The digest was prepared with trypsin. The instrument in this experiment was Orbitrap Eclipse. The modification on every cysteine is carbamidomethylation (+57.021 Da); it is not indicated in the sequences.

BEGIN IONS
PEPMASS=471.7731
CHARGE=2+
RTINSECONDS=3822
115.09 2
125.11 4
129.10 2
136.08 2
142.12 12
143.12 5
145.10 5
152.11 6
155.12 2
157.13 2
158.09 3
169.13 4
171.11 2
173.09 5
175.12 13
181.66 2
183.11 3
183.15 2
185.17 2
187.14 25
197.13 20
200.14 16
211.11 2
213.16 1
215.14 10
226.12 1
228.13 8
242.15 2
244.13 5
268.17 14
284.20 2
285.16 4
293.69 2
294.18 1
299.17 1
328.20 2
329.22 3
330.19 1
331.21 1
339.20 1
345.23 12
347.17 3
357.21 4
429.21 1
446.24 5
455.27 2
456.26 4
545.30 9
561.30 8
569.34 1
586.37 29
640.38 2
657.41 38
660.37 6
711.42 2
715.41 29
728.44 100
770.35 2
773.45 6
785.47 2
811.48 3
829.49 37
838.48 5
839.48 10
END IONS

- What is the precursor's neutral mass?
  Computed: 941.532 Da. Method: (m/z − 1.00728) × 2.

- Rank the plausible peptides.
  NLGLVVGDR
Match confidence: 99%

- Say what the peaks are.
  158.09 [y1-17]; 175.12 [y1]; 200.14 [a2]; 211.11 [b2-17]; 228.13 [b2]; 285.16 [b3]; 347.17 [y3]; 429.21 [y4-17]; 446.24 [y4]; 545.30 [y5]; 640.38 [y6-18]; 715.41 [y7]
Probably co-isolated: LTAALQGLR (2+), giving 215.14 [b2]; 345.23 [y3]; 357.21 [b4]; 586.37 [y5]; 657.41 [y6]; 728.44 [y7]; 829.49 [y8]